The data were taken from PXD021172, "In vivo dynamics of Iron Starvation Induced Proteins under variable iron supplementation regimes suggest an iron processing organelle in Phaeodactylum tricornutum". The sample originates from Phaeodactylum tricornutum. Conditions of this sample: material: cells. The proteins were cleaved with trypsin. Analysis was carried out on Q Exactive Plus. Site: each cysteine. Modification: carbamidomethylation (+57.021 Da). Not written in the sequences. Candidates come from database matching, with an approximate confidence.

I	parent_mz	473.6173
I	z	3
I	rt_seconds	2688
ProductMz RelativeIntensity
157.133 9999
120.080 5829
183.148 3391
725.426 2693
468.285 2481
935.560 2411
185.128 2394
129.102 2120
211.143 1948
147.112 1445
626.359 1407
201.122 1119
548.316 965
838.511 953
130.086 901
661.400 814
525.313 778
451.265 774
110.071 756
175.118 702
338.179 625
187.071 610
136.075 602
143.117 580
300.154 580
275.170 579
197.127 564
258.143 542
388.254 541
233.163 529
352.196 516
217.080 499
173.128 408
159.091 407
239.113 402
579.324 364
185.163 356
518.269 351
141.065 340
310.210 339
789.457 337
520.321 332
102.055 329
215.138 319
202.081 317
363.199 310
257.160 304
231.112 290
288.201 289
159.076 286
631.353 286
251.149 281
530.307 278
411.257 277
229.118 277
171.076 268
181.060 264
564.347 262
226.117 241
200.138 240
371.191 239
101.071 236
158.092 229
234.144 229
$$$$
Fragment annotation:
- y1, 147.112
- y2, 275.170
- y3, 388.254
- y4, 525.313
- y5, 626.359
- y6, 725.426
- y7, 838.511
- y8, 935.560
- y8++, 468.285
- b2, 185.128
- b4, 371.191
- y1-H2O, 129.102
- y1-NH3, 130.086
- y2-H2O, 257.160
- y2-NH3, 258.143
- a2, 157.133
- AD-CO internal, 159.076
- VT-CO internal, 173.128
- IP-CO internal, 183.148
- AD internal, 187.071
- VT internal, 201.122
- IP internal, 211.143
- DI internal, 229.118
- TH internal, 239.113
- HI internal, 251.149
- IAD internal, 300.154
- PIV internal, 310.210
- VTH internal, 338.179
- THI internal, 352.196
- PIVT internal, 411.257
- IVTH internal, 451.265
- PIVTH internal, 548.316
- PIVTHI internal, 661.400
- imm. Q, 101.071
- imm. H, 110.071
Matches:
  AIADIPIVTHIQK (almost certain)
Monoisotopic mass: 1417.8293 Da; Share of listed intensity explained: 74%; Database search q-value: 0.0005; Organism: Phaeodactylum tricornutum